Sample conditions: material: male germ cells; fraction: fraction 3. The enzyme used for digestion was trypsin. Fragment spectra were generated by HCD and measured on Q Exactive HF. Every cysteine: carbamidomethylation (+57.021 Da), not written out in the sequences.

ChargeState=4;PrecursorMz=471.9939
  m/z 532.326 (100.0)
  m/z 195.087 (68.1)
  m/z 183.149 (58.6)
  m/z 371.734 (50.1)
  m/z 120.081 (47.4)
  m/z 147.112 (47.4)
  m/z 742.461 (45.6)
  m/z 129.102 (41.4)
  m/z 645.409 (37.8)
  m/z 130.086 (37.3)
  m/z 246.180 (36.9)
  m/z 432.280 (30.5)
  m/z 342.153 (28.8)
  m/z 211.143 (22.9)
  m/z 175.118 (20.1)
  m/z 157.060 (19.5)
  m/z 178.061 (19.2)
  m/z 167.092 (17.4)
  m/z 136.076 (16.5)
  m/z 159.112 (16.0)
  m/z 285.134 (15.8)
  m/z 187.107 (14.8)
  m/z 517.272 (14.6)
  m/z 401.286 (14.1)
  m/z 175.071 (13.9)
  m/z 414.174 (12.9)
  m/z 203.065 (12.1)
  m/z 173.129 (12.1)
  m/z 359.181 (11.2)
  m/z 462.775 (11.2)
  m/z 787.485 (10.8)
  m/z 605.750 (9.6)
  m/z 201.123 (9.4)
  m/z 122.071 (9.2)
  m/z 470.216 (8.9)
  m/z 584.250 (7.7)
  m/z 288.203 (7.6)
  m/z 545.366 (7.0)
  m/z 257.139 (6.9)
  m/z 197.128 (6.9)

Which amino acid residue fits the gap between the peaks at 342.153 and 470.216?
The residue mass of glutamine (Q) is 128.059, which matches the gap of 128.063.

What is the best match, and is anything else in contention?
  GHFQNTEFHELISVVK | 0.99

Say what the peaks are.
m/z 147.112: y1
m/z 246.180: y2
m/z 173.129: y3++
m/z 432.280: y4
m/z 545.366: y5
m/z 787.485: y7
m/z 462.775: y8++
m/z 195.087: b2
m/z 342.153: b3
m/z 470.216: b4
m/z 584.250: b5
m/z 129.102: y1-H2O
m/z 130.086: y1-NH3
m/z 605.750: b10-NH3++
m/z 167.092: a2
m/z 414.174: int EFH
m/z 120.081: immonium F
Looks chimeric with: SDPIMLLR, charge 2, m/z 472.76; its peaks: y1 175.118, b2 203.065, y2 288.203, y3 401.286, y4 532.326, y5 645.409, y6 742.461